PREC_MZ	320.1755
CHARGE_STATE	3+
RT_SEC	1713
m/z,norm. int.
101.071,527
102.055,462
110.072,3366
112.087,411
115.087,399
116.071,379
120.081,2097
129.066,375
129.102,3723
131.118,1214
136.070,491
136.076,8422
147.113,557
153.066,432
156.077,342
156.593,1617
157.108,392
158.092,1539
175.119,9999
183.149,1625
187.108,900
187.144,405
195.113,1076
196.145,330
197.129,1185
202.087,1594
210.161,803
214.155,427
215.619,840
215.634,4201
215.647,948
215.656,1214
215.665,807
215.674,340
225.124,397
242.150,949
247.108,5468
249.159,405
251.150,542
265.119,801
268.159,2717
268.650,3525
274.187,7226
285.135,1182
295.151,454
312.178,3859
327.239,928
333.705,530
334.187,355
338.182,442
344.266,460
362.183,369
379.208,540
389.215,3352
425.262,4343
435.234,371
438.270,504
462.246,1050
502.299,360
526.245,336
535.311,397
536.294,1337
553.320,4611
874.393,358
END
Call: EYIQLHR
Posterior probability: 80%
Other contenders: EYLQLHR [20%]
The sequence fits with Ile and with Leu.
Measured neutral mass: 957.505 Da
Explained peaks under the best match: 175.119 = y1 | 136.076 = Imm-Y | 553.320 = y4 | 425.262 = y3 | 312.178 = y2 | 268.650 = y4-NH3^2 | 110.072 = Imm-H | 156.593 = y2^2 | 158.092 = y1-NH3 | 536.294 = y4-NH3 | 242.150 = internal-IQ | 265.119 = a2 | 251.150 = internal-LH | 379.208 = internal-QLH | 333.705 = y5^2 | 101.071 = Imm-Q | 102.055 = a1 | 295.151 = y2-NH3 | 214.155 = internal-IQ-CO | 112.087 = Imm-R-NH3 | 535.311 = y4-H2O | 157.108 = y1-H2O

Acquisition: Experimental condition: material: SDS-PAGE gel band of immunoprecipitate; treatment: immunoprecipitation with monoclonal antibody; extract: antibody pull-down, in-gel digest. Proteolytic enzyme: trypsin. These are HCD spectra.